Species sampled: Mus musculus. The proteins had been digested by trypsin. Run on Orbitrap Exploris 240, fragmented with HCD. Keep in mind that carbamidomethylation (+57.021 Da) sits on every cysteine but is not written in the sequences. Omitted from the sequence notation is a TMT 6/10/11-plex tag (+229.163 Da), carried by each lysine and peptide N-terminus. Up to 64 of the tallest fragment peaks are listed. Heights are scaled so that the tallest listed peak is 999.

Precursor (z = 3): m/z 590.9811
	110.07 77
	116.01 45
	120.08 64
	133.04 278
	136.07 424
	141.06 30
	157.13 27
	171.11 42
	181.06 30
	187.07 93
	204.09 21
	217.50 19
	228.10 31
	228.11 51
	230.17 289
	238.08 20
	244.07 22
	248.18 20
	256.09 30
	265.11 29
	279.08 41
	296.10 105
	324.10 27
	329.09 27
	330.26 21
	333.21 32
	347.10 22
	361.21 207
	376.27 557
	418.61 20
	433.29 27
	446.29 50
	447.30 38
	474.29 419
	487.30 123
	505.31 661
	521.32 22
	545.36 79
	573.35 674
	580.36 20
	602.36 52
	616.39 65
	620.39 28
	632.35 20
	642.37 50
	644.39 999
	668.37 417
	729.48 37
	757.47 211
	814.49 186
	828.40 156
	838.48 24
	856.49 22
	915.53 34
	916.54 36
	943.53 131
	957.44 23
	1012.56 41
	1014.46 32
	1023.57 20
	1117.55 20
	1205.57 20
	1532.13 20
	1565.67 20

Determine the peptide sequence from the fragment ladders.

With m/z 590.9811 and charge 3+, the precursor has a neutral mass of 1769.921 Da.

y-ion series, C-terminus onward, starting at 19.018 (water plus a proton):
y1 376.27: +357.25 = K(+229.16)
y2 505.31: +129.04 = E
y3 668.37: +163.06 = Y
y4 828.40: +160.03 = C(+57.02)
y5 957.44: +129.04 = E
y6 1014.46: +57.02 = G
Gap between the last y ion and the whole peptide (MH+): 756.47 = a gap, left open

b series | from N-terminus | start H+ (1.007):
b1 361.21: +360.20 = M with the terminal +229.16
b2 474.29: +113.08 = L/I
b3 573.35: +99.06 = V
b4 644.39: +71.04 = A
b5 757.47: +113.08 = L/I
b6 814.49: +57.02 = G
b7 943.53: +129.04 = E

Matched peptide: MLVALGECYEK. Calculated mass: 1769.946 Da. The mass differences alone cannot distinguish L from I.

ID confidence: secure
Peak identities:
  133.04 imm(C(cam))
  136.07 imm(Y)
  171.11 internal VA
  187.07 internal GE
  230.17 intact tag
  296.10 internal CY-CO
  324.10 internal CY
  329.09 internal GEC-H2O
  333.21 a1
  347.10 internal GEC
  361.21 b1
  376.27 y1
  446.29 a2
  474.29 b2
  487.30 y2-H2O
  505.31 y2
  545.36 a3
  573.35 b3
  616.39 a4
  644.39 b4
  668.37 y3
  729.48 a5
  757.47 b5
  814.49 b6
  828.40 y4
  915.53 a7
  916.54 a7 iso1
  943.53 b7
  957.44 y5
  1014.46 y6